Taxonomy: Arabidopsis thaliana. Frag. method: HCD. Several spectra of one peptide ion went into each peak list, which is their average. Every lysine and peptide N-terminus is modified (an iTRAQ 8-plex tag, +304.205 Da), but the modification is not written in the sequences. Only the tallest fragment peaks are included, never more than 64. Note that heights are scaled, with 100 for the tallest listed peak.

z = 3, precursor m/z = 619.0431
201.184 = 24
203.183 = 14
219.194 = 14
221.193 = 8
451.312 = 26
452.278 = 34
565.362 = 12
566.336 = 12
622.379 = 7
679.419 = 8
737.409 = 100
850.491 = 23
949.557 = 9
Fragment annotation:
451.312 → y1
566.336 → y2
679.419 → y3
452.278 → b1
565.362 → b2
622.379 → b3
737.409 → b4
850.491 → b5
949.557 → b6
First choice: FLGDIVVQLDK
Estimated probability: 99%
Runners-up: n/a
Chemical formula: C72[13C]14H143N19[15N]2O23; Explained intensity: 79%; Backbone bonds with an ion: 9 of 10; Protein's organism: Arabidopsis thaliana